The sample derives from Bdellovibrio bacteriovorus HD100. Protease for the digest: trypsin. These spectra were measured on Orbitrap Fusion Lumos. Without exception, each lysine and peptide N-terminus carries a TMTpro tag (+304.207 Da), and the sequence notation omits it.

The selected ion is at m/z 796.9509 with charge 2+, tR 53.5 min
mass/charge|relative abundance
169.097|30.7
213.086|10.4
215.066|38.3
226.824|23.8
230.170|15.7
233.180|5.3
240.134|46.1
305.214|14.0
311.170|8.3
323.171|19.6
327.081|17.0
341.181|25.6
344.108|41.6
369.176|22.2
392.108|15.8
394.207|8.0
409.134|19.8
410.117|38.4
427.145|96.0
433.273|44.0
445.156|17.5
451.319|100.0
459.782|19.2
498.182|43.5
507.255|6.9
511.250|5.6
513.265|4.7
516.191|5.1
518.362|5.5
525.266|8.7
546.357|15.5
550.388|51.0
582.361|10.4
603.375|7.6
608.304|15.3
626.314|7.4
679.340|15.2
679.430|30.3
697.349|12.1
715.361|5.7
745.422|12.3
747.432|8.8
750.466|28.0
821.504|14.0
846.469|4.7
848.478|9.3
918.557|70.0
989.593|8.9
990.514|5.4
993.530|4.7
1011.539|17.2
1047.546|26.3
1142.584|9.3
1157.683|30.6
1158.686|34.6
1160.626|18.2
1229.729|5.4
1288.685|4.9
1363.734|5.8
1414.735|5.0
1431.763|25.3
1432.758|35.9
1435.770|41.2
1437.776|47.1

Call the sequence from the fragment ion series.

Neutral mass 1591.887 Da (precursor m/z 796.9509, 2+).

y ladder, read from the C-terminal end, beginning with water plus a proton (19.018):
y1 451.319: +432.301 = K(+304.21)
y2 582.361: +131.042 = M
y3 745.422: +163.061 = Y
y4 846.469: +101.047 = T
y ion 1047.546: +201.077 = tentatively N + S, order unknown
y ion 1160.626: +113.080 = L/I
Subtract the last y ion from the whole peptide (MH+): 432.27 = Q with the terminal +304.21

Series: b; read from: N-terminus; start: a proton (1.007):
b1 433.273: +432.266 = Q with the terminal +304.21
b2 546.357: +113.084 = L/I
b3 603.375: +57.018 = G
b5 747.432: +144.057 = tentatively G + S, order unknown
b6 848.478: +101.046 = T
b7 1011.539: +163.061 = Y
b8 1142.584: +131.045 = M
Final b -> MH+ less water: 432.30 = K(+304.21)

So far the sequence reads QLG[gap 144.057]TYMK, with masses in place of the unread parts. L = Leu or Ile.

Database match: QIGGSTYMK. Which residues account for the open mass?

144.057: GS, 144.053 by calculation
The peptide's calculated mass is 1591.889 Da.

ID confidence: 99%
Assigned peaks:
305.21	intact tag
433.27	b1
451.32	y1
518.36	a2
546.36	b2
582.36	y2
603.38	b3
745.42	y3
747.43	b5
846.47	y4
848.48	b6
993.53	b7-H2O
1011.54	b7
1047.55	y7
1142.58	b8
1160.63	y8